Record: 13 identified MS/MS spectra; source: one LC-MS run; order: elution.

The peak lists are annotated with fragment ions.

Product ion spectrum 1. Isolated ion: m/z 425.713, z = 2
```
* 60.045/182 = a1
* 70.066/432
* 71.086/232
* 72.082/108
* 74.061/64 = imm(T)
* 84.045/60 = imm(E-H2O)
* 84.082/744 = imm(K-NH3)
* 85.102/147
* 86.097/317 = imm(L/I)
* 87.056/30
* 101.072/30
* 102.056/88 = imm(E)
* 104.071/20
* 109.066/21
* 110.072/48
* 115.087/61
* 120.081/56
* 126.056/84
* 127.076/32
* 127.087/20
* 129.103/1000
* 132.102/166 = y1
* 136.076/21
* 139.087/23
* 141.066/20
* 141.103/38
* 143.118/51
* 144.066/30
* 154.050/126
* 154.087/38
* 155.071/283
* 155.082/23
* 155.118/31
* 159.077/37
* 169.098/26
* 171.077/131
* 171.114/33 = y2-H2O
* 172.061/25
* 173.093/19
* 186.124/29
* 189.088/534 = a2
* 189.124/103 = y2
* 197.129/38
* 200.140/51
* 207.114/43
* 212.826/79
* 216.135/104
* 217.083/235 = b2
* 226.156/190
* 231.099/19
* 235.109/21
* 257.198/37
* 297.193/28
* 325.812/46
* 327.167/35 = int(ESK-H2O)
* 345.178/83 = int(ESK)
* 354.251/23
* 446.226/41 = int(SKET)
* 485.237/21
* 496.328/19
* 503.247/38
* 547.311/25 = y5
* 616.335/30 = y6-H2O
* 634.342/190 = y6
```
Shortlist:
- SESKETGL	0.90
Calculated mass: 849.4080 Da; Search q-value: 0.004; Neutral mass: 849.411 Da

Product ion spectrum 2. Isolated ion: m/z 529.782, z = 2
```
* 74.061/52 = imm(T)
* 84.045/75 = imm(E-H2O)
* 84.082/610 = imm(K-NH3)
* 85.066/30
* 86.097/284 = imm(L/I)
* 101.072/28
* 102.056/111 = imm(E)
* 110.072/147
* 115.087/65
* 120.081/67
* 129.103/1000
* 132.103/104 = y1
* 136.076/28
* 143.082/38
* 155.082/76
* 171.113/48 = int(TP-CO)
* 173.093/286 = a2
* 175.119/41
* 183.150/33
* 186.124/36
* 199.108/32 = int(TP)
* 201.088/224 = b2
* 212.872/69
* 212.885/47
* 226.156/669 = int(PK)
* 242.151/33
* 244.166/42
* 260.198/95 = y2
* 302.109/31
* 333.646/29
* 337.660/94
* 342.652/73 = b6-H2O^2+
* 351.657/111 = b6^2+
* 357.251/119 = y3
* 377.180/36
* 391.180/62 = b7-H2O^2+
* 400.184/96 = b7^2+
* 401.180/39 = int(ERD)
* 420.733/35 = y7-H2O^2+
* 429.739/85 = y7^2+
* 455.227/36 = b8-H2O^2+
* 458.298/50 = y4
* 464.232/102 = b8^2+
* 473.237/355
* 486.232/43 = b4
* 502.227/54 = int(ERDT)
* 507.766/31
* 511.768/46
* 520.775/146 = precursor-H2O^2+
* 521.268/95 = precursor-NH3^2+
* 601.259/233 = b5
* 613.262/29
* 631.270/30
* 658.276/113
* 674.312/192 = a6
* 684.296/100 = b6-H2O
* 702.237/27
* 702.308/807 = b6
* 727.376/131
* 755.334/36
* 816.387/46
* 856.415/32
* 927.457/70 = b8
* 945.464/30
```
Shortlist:
- AEERDTPKL	0.99
Calculated mass: 1057.5404 Da; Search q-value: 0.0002; Neutral mass: 1057.549 Da

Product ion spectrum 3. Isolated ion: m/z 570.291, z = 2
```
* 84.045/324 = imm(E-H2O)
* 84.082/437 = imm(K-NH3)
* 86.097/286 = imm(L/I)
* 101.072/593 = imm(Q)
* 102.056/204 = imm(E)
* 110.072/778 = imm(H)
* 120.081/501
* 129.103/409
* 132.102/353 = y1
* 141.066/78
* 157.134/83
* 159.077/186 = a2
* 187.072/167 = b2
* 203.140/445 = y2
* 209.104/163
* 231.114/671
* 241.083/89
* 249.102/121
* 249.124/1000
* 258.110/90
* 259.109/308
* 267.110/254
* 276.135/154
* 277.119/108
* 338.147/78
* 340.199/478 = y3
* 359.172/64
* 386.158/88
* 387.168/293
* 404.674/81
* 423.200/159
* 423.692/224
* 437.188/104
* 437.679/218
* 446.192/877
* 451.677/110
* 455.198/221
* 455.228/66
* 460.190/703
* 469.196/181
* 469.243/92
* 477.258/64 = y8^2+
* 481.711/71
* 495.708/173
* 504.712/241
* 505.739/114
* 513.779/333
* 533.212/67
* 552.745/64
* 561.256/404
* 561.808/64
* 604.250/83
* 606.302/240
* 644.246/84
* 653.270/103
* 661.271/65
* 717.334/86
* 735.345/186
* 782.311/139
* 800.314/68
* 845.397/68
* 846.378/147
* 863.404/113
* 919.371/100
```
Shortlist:
- GEDQEKIHAL	0.90
Calculated mass: 1138.5619 Da; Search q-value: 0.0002; Neutral mass: 1138.567 Da
Apparently also in the isolation window: EFQEHEHAL [z=2] - b2 277.119, y4 469.243, y5 606.302, y6 735.345, y7 863.404

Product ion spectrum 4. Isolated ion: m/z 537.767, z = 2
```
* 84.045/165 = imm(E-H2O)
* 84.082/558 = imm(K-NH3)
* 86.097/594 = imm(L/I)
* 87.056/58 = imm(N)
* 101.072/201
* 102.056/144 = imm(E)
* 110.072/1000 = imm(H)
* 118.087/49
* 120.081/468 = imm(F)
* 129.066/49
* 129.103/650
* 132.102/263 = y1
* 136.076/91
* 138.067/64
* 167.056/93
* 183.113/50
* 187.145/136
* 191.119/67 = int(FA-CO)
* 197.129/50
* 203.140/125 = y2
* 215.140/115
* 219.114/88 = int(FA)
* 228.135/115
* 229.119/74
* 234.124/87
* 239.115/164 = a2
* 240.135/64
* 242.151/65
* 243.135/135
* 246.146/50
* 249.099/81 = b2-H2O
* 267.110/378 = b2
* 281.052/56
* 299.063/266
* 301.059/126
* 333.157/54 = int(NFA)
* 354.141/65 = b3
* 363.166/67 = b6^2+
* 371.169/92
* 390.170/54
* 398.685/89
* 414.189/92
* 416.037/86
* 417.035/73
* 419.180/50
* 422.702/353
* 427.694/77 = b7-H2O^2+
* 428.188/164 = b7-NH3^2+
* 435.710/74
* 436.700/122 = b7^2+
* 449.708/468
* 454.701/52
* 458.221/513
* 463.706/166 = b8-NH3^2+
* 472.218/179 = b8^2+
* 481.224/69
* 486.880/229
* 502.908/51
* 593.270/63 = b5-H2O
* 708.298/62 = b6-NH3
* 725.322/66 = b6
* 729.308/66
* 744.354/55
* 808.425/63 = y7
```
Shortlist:
- HESKENFAL	0.99
Calculated mass: 1073.5142 Da; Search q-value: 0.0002; Neutral mass: 1073.519 Da

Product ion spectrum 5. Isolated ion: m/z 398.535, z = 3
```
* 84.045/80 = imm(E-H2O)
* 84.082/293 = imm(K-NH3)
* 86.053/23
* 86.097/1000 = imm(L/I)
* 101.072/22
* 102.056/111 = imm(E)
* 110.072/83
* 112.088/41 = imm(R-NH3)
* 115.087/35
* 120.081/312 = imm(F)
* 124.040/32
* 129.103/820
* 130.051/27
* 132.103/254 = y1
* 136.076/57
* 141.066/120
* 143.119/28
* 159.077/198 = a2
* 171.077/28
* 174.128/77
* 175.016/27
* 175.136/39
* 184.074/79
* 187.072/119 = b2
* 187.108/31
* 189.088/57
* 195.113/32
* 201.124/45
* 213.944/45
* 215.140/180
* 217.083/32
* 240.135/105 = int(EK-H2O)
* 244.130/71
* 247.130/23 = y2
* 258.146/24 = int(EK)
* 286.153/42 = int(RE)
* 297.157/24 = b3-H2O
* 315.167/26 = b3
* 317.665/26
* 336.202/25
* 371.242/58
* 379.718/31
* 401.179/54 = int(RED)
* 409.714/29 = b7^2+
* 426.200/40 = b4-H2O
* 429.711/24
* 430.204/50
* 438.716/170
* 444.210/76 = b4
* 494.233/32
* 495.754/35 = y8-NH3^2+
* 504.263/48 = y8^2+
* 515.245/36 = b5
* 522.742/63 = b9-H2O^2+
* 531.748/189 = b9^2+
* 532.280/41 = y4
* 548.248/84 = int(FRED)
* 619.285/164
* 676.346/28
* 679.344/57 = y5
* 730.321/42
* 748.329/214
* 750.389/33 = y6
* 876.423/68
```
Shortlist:
- GEKEAFREDL	0.99
Calculated mass: 1192.5724 Da; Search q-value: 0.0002; Neutral mass: 1192.583 Da

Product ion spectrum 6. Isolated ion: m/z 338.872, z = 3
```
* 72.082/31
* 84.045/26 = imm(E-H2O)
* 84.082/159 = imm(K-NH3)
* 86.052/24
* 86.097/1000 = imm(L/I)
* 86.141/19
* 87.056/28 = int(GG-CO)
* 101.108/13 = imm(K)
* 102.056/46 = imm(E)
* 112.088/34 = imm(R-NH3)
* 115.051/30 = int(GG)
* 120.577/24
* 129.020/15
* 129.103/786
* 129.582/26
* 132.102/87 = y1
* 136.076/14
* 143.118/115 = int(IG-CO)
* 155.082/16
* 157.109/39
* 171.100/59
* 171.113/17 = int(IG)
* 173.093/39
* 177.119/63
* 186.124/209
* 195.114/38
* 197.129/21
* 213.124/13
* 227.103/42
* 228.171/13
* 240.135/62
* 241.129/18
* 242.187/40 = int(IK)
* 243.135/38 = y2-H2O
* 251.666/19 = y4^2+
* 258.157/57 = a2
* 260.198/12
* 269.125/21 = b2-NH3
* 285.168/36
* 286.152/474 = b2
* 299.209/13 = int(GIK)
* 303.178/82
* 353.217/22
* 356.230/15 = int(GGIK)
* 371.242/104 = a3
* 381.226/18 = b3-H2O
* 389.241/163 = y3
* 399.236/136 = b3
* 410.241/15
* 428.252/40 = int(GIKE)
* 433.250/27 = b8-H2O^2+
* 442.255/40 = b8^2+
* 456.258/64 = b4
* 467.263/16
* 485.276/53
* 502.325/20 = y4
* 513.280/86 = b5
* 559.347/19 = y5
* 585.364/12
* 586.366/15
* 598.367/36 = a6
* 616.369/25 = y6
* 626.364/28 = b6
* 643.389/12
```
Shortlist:
- REIGGIKEL	0.99
Calculated mass: 1013.5869 Da; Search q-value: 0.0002; Neutral mass: 1013.594 Da

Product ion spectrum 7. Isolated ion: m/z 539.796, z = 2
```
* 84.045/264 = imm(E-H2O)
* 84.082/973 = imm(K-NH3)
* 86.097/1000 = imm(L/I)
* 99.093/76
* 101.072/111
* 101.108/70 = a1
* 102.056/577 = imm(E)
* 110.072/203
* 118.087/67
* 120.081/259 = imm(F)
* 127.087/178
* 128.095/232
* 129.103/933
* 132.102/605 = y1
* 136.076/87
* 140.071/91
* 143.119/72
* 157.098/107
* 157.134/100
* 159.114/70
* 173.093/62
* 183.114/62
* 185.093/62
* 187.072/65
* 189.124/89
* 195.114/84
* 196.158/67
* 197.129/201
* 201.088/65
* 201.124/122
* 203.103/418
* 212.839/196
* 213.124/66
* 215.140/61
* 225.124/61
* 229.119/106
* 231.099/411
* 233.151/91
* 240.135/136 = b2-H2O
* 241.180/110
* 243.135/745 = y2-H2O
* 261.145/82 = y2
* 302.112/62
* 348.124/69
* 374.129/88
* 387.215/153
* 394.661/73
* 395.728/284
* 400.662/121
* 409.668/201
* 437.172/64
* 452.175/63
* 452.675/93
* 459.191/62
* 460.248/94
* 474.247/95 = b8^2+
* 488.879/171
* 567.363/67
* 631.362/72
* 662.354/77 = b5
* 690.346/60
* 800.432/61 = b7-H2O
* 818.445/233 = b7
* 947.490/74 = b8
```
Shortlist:
- KEKFEGVEL	0.90
Calculated mass: 1077.5706 Da; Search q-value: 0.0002; Neutral mass: 1077.577 Da

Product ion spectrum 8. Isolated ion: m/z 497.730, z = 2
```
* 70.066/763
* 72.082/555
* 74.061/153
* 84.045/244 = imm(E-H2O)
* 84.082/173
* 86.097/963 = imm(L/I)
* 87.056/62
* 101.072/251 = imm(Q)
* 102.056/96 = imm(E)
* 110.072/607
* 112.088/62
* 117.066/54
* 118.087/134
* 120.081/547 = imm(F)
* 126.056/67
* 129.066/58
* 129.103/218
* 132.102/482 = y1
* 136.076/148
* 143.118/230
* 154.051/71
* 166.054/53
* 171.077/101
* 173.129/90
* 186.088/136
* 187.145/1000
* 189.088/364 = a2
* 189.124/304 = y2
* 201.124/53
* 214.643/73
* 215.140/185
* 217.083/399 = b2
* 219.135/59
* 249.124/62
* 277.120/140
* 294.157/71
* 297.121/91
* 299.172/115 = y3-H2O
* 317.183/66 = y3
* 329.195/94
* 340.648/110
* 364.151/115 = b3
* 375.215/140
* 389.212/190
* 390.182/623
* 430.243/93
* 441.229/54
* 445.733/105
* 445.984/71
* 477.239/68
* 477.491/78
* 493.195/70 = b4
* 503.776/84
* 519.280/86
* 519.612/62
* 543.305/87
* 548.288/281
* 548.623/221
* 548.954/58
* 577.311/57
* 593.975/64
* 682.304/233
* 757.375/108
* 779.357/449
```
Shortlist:
- SEFEGQQGL	0.99
Calculated mass: 993.4403 Da; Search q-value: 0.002; Neutral mass: 993.445 Da

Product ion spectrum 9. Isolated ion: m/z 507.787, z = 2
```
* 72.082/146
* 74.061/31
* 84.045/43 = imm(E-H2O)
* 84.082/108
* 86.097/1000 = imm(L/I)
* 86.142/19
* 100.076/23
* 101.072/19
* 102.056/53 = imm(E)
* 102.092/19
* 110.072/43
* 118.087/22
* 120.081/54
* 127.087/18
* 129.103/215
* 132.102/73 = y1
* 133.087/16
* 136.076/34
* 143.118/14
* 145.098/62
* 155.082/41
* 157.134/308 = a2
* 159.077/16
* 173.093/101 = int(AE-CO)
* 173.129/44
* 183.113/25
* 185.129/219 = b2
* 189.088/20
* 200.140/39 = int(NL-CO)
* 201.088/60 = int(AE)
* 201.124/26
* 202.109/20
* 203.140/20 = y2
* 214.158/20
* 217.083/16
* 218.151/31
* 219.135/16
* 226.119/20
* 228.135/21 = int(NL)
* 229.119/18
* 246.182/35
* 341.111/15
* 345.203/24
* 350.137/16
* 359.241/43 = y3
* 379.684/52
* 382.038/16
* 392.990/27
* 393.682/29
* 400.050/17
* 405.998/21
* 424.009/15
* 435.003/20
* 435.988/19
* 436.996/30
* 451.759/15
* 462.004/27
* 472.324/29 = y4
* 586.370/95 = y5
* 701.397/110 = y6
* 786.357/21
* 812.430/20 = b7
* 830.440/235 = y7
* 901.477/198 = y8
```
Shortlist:
- IAEDNLRAL	0.98
Calculated mass: 1013.5506 Da; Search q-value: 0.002; Neutral mass: 1013.559 Da

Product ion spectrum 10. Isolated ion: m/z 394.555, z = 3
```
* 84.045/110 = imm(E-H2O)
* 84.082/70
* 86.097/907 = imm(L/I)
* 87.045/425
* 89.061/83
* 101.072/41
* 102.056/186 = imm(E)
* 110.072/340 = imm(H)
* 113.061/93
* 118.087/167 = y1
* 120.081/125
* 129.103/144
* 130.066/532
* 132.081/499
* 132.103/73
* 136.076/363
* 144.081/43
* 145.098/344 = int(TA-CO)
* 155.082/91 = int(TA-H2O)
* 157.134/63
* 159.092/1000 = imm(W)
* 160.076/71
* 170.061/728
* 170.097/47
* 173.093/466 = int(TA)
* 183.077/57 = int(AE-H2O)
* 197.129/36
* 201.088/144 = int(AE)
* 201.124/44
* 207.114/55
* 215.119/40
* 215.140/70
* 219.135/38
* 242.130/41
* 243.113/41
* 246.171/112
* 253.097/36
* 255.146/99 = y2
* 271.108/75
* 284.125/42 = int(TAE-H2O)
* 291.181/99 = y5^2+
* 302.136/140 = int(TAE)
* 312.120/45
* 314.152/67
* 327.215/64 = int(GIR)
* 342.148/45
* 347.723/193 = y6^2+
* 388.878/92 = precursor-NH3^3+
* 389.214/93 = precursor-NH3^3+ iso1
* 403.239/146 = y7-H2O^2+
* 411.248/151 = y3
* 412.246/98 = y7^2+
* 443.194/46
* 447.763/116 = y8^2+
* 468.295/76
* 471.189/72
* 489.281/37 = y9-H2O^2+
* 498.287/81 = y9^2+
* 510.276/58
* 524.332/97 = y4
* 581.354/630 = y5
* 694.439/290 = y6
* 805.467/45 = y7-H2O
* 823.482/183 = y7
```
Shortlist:
- WTAELGIRHV	0.99
Calculated mass: 1180.6353 Da; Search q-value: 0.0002; Neutral mass: 1180.643 Da

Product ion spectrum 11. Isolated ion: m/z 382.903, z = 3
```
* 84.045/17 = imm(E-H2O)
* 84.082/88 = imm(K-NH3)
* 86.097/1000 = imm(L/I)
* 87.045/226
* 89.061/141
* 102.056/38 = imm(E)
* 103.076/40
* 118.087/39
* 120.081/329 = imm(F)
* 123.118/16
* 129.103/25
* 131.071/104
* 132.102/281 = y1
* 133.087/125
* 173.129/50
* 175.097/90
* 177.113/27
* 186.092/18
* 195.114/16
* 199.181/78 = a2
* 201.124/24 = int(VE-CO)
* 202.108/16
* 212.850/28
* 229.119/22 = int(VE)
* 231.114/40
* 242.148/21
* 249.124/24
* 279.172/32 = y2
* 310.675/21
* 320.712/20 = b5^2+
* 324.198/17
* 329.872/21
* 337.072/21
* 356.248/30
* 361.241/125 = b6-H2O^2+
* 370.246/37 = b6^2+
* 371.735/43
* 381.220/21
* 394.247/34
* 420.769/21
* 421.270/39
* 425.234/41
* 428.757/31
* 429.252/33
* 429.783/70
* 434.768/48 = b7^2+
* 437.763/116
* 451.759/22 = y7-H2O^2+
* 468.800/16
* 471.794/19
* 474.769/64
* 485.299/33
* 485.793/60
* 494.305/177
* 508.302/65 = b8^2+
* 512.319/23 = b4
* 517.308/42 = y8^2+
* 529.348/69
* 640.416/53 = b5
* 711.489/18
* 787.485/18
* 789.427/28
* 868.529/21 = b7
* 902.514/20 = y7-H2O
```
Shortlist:
- LLREKVEFL	0.99
Calculated mass: 1145.6808 Da; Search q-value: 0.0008; Neutral mass: 1145.687 Da

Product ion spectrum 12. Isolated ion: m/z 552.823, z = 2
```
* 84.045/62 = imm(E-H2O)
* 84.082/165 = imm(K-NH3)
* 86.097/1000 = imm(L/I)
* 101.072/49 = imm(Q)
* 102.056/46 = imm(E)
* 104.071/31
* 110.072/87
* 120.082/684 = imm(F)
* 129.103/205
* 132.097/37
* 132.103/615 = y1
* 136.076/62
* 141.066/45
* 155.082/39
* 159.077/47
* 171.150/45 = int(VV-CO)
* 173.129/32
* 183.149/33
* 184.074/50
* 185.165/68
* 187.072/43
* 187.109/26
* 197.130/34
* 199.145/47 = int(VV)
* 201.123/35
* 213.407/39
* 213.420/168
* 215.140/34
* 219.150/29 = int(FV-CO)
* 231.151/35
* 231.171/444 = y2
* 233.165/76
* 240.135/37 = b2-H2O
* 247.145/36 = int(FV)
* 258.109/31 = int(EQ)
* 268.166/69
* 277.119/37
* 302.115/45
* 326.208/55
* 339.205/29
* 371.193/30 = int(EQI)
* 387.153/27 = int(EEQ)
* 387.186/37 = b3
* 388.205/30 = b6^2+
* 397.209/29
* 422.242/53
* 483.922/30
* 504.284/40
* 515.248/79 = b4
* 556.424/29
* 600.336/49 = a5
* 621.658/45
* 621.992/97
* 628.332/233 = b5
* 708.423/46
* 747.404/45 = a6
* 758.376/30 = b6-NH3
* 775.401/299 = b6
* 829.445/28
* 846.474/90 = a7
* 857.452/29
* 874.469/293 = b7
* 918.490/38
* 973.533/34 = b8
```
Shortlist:
- KEEQIFVVI	0.99
Calculated mass: 1103.6227 Da; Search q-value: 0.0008; Neutral mass: 1103.631 Da

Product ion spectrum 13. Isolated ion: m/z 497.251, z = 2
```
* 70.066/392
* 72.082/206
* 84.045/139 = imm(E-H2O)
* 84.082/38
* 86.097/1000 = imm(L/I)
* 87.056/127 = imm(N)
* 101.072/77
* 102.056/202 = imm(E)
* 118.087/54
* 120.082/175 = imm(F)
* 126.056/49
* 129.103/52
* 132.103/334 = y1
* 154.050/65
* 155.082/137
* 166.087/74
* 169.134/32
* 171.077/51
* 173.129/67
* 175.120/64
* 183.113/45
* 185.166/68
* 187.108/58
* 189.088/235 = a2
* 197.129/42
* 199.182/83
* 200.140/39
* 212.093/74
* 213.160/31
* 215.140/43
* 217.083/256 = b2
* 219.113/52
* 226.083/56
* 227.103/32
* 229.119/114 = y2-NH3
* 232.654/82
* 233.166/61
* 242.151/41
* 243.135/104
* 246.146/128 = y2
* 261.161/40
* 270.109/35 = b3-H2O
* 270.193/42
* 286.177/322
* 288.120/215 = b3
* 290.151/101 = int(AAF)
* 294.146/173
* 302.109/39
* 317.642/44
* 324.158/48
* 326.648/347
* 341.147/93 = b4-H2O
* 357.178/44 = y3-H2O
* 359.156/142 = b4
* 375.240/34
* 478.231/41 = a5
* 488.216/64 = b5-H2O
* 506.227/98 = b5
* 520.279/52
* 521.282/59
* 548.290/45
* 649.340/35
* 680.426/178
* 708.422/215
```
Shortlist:
- SEAAFIENL	0.99
Calculated mass: 992.4815 Da; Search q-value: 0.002; Neutral mass: 992.487 Da

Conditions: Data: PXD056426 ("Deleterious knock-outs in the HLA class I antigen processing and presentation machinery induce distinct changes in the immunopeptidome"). Taxon: Homo sapiens. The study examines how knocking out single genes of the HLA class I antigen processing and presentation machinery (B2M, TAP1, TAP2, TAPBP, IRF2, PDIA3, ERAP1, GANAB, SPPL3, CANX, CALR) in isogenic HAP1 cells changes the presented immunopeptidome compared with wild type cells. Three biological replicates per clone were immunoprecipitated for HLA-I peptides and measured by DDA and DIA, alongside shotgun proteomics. Experimental condition: strain: HAP1; material: cultured cells; extract: HLA class I immunopeptides (W6/32 immunoprecipitation). No protease digestion was performed before the peptides were measured. Instrument and fragmentation method: Q Exactive HF, HCD.